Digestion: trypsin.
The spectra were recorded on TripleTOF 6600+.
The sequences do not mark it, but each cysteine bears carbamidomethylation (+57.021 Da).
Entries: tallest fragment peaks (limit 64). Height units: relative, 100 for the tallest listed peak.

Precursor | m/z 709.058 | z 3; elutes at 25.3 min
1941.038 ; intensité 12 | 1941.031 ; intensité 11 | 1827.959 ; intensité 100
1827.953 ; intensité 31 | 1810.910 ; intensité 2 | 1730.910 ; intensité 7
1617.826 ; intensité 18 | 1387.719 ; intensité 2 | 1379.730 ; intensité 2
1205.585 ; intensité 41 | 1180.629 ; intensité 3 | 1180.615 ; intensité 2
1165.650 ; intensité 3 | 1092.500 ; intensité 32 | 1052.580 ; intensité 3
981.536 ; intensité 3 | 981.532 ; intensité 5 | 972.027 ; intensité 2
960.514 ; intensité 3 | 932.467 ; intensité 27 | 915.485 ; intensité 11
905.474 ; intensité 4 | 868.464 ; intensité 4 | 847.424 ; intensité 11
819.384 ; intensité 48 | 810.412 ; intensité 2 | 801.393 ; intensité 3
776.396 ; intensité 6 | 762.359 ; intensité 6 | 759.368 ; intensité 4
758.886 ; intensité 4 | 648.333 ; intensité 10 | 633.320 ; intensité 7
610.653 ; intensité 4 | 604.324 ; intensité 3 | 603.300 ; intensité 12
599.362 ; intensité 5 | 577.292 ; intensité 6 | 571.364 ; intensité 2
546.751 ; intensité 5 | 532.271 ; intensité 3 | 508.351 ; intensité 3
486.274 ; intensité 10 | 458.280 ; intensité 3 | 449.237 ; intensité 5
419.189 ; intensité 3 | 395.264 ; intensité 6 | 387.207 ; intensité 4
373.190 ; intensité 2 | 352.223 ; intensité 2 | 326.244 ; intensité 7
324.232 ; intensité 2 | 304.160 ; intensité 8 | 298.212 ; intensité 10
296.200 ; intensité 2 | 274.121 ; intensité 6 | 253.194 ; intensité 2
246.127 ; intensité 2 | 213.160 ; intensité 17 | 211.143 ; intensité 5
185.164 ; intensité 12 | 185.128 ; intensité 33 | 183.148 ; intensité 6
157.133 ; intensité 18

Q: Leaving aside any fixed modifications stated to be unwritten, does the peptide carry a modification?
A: Negative.

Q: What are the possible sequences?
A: AILPITEGRDVLAQAQSGTGK
Estimated probability: 0.99
Other candidates: none in contention

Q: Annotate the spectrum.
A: b2 = 185.128, y18 = 1827.953, y16 = 1617.826, a2 = 157.133, y19 = 1941.038, y9 = 847.424, b3 = 298.212, y7 = 648.333, y17 = 1730.910, y8 = 776.396, b4 = 395.264, y6 = 577.292, b20-NH3++ = 981.532, y5 = 449.237, y18-H2O++ = 905.474, y8-NH3 = 759.368, y15++ = 758.886, y10 = 960.514, b5 = 508.351, b11 = 1165.650, y18-NH3 = 1810.910, y14 = 1387.719

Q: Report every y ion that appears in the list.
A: y5, y6, y7, y8, y9, y10, y14, y15, y16, y17, y18 and y19.

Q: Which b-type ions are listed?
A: b2, b3, b4, b5 and b11.

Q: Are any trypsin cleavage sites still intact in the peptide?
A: 1, located after R9.

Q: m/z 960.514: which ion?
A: The ion observed at m/z 960.514 is y10. It represents the last 10 residues (LAQAQSGTGK), charge 1+.